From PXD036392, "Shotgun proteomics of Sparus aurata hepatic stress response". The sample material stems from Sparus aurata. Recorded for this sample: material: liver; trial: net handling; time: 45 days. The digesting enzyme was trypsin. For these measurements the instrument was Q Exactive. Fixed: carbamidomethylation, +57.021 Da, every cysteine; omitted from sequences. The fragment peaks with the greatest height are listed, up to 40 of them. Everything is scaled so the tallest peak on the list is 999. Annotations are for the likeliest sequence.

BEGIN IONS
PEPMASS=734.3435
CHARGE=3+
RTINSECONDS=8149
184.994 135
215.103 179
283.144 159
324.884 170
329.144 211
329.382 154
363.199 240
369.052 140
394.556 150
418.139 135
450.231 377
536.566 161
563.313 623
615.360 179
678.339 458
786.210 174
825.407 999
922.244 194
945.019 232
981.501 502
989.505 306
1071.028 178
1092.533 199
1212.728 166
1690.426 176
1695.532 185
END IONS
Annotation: {"363.199": "y3 +STR", "450.231": "y4 +S", "563.313": "y5 +L", "678.339": "y6 +D", "825.407": "y7 +F", "981.501": "y9 +GV", "215.103": "b2 +VD", "329.144": "b3 +N", "1092.533": "y10-NH3", "418.139": "int CEQ"}
Interpretation: VDNIDVFCEQGVFDLSSTR [90%]
PTMs: only the fixed ones | Molecular formula: C94H145N25O34S | Calculated mass: 2200.0106 Da | Precursor error: -0.9 ppm | Intensity explained: 58% | Bond coverage: 8 of 18 | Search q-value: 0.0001 | Source protein: Probable imidazolonepropionase (AMDHD1, A0A671WWB4) | Measured neutral mass: 2200.009 Da